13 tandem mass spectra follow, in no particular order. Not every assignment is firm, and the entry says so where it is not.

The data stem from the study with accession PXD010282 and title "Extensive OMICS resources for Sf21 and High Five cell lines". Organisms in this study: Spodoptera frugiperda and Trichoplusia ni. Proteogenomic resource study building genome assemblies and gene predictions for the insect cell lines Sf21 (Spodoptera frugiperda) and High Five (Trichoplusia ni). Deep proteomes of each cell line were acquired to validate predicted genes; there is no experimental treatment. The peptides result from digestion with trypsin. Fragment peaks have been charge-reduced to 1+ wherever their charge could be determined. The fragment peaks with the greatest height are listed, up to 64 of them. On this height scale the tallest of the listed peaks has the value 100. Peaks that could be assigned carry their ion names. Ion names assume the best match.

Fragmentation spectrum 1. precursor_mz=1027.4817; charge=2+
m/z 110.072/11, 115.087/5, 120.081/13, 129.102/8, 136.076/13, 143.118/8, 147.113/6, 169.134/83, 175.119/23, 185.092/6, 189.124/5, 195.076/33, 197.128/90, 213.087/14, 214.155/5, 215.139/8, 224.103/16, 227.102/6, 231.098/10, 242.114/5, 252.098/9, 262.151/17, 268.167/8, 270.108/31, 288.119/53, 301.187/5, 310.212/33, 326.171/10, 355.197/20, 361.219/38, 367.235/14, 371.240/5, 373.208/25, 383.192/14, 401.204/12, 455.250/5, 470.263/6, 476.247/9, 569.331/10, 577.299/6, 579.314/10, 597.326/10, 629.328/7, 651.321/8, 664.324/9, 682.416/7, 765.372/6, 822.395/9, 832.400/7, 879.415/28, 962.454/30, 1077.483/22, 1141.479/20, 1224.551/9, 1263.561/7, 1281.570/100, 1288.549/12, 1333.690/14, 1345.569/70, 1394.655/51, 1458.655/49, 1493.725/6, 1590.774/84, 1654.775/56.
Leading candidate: unknown
Measured neutral mass: 2052.949 Da

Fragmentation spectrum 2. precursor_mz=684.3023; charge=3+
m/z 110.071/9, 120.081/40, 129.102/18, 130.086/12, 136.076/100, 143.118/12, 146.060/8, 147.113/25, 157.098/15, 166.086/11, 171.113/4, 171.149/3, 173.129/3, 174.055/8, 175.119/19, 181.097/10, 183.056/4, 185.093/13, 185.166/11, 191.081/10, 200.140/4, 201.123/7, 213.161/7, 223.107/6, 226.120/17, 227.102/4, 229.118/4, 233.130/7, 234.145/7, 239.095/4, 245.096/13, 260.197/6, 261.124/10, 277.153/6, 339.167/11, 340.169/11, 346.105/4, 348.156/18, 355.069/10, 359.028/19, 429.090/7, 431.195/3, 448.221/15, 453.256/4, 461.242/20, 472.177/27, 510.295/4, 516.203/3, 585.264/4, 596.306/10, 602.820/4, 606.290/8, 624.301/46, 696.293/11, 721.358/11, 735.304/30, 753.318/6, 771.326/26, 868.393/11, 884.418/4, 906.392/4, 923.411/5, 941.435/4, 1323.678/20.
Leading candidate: no peptide assigned
Measured neutral mass: 2049.885 Da

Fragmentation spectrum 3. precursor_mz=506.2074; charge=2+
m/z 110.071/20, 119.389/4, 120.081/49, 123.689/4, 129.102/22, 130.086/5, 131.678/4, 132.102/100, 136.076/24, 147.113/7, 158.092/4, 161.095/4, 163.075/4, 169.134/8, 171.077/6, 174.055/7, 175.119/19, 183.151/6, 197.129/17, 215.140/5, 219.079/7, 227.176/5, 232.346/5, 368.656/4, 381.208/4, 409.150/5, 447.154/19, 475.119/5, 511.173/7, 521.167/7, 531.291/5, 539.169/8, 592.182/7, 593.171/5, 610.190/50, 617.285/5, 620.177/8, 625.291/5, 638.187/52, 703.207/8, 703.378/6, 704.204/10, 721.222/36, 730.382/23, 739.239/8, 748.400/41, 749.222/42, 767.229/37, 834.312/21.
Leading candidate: no reliable match
Measured neutral mass: 1010.400 Da

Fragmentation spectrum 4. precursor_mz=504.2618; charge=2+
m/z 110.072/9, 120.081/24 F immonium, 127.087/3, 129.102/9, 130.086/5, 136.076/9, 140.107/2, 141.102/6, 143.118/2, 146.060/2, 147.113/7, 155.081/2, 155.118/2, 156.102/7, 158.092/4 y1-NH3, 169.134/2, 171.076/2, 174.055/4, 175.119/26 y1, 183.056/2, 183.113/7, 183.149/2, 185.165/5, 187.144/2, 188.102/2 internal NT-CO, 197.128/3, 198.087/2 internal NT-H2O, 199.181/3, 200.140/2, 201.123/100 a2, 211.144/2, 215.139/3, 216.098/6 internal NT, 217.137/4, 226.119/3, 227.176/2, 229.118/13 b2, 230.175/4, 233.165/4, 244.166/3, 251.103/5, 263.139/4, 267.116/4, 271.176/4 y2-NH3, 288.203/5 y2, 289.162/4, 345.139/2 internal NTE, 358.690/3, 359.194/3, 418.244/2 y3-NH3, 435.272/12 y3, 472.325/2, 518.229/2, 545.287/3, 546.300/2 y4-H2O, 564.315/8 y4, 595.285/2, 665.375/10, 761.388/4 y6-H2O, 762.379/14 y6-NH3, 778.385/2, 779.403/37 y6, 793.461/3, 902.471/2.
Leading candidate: DINTEFIR
Certainty: 90%
Alternative assignments: none
Modified residues: none
Molecular formula: C44H70N12O15
Error: +0.7 ppm
Measured neutral mass: 1006.509 Da

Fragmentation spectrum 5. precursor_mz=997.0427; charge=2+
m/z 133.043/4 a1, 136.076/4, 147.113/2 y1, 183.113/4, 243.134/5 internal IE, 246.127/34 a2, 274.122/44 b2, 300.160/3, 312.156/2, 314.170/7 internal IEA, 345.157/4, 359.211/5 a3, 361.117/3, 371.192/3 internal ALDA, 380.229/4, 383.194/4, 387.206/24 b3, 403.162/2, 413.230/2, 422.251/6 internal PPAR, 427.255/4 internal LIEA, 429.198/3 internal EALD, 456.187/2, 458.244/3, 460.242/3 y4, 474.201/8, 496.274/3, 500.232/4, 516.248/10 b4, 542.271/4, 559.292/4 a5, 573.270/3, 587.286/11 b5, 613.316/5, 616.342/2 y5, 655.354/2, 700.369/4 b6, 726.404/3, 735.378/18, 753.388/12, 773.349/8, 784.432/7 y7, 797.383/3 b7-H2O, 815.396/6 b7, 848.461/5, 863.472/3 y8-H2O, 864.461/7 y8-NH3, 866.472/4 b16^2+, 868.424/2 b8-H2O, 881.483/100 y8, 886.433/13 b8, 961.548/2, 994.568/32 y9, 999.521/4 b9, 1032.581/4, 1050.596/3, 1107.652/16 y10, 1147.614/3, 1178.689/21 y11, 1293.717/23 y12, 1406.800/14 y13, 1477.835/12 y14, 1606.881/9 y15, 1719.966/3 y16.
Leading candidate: C(cam)LIEALDAILPPARPTDK
Certainty: 90%
Alternative assignments: none
Modified residues: carbamidomethylation on C1
Molecular formula: C88H149N23O27S
Error: -0.3 ppm
Measured neutral mass: 1992.071 Da

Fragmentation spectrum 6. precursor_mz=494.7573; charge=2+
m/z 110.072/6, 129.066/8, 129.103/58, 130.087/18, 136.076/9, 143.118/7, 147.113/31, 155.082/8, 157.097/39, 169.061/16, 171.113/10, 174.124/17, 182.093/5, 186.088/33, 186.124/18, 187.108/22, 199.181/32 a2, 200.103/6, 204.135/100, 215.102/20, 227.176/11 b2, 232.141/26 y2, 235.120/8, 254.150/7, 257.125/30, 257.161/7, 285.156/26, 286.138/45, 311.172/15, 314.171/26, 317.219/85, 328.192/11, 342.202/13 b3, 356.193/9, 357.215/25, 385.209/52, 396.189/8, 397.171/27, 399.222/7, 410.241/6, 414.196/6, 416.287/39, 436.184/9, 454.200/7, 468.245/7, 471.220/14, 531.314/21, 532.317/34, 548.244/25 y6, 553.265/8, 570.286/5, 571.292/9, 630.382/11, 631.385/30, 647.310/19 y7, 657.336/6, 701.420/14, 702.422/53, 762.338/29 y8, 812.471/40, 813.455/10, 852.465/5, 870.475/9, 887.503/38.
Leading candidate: LLDVGSGDGR
Certainty: 65%
Alternative assignments: none
Measured neutral mass: 987.500 Da

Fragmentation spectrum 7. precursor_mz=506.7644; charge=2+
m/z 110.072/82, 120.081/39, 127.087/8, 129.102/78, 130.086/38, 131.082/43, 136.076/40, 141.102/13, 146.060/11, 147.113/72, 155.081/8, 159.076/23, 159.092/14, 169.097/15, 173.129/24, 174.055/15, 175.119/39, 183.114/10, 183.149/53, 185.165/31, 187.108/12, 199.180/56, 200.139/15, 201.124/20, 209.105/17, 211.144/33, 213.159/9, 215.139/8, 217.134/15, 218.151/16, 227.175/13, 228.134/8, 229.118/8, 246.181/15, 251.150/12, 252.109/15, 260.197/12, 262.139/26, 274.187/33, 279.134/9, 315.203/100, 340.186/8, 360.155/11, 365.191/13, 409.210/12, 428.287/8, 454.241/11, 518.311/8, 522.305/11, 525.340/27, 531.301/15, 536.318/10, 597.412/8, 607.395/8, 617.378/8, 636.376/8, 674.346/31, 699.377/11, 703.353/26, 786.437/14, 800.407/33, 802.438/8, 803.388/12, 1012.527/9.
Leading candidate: unknown
Measured neutral mass: 1011.514 Da

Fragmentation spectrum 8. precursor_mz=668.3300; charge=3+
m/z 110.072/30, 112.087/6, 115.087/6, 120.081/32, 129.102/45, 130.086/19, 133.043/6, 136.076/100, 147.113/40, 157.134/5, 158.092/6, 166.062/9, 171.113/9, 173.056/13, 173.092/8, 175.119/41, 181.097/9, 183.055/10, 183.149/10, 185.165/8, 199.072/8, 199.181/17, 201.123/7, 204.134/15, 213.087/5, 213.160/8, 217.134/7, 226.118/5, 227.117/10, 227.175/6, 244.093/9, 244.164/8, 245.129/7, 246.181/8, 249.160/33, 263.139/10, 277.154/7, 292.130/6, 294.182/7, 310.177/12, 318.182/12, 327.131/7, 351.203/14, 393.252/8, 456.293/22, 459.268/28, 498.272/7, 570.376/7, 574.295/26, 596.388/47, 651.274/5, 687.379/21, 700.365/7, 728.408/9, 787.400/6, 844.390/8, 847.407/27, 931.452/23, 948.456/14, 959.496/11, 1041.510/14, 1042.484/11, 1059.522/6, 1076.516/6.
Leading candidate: unassigned
Measured neutral mass: 2001.968 Da

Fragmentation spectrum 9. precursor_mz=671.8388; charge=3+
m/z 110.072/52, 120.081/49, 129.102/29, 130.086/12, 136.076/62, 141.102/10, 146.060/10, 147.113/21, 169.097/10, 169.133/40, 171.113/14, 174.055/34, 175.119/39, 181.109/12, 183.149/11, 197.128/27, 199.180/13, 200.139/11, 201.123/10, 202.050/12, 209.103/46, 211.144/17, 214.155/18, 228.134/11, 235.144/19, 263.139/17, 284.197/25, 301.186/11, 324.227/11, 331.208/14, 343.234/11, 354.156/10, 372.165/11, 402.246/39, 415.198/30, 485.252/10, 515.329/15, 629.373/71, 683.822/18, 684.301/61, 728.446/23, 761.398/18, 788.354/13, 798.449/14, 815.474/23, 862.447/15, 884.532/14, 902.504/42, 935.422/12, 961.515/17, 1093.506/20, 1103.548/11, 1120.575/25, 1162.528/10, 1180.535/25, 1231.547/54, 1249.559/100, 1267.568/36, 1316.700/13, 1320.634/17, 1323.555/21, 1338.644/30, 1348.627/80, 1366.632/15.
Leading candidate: unknown
Measured neutral mass: 2012.495 Da

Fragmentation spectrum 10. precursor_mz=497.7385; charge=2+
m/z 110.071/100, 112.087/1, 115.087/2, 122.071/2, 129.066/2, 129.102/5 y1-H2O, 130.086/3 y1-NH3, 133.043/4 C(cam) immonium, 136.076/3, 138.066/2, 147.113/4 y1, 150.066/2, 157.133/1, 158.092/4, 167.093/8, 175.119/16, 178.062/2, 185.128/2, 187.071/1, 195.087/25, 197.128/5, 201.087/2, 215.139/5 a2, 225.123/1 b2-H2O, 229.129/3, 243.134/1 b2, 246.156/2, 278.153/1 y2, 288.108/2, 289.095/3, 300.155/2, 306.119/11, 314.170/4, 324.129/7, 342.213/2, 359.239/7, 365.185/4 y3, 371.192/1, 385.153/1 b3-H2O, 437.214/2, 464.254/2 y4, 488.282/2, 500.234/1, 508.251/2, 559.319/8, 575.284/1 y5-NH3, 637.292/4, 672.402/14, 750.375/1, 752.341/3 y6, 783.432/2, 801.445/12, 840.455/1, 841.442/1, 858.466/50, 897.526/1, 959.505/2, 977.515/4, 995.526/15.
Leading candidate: EIC(cam)QVSMK
Certainty: 90%
Alternative assignments: none
Modified residues: carbamidomethylation on C3
Molecular formula: C40H71N11O14S2
Error: +0.1 ppm
Measured neutral mass: 993.462 Da

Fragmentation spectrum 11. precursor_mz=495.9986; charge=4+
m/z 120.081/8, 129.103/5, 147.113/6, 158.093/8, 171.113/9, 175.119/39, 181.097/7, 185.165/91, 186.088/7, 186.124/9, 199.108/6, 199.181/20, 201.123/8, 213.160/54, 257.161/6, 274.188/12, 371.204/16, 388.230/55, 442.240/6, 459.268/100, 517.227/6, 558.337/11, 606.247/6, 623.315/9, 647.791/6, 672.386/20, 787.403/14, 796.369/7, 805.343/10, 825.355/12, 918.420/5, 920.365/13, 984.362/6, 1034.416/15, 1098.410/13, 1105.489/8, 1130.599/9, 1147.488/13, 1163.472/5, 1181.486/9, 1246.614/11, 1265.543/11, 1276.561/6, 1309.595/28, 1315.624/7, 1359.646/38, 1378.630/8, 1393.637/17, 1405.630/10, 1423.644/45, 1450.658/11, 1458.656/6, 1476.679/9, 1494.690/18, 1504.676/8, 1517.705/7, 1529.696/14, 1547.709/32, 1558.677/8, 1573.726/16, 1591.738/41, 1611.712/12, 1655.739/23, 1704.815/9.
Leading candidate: no confident match
Measured neutral mass: 1979.965 Da

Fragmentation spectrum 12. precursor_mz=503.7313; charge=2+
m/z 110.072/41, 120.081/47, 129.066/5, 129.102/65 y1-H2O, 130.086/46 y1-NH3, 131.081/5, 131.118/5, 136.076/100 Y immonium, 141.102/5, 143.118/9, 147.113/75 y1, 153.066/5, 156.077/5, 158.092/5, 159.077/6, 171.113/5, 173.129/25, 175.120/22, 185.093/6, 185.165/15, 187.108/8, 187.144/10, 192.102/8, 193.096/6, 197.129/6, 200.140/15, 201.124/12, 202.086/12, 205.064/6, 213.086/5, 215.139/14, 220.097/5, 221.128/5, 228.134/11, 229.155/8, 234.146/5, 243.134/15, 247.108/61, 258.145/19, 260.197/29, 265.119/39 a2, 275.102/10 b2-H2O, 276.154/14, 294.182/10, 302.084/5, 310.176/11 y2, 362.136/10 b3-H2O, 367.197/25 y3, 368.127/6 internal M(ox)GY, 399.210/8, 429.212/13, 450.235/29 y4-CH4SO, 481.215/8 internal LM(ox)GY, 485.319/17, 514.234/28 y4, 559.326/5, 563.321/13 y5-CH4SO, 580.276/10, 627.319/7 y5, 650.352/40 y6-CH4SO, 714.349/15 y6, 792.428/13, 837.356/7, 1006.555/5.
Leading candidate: EYSLM(ox)GYK
Certainty: 98%
Alternative assignments: none
Modified residues: oxidation on M5
Molecular formula: C45H67N9O15S
Error: +0.3 ppm
Measured neutral mass: 1005.448 Da

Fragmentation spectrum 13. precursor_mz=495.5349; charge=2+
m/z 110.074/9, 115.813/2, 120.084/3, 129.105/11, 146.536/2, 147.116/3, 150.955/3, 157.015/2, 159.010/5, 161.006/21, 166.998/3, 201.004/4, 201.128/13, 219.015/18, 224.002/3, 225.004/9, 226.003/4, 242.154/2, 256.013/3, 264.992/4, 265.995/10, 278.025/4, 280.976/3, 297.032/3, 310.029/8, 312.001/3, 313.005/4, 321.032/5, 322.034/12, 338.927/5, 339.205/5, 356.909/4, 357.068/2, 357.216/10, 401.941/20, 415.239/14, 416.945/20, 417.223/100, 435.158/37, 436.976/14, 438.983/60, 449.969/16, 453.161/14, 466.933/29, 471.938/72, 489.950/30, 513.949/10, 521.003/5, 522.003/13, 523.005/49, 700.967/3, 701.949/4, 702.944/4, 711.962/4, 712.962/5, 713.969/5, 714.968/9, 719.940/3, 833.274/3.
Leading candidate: unknown
Measured neutral mass: 989.055 Da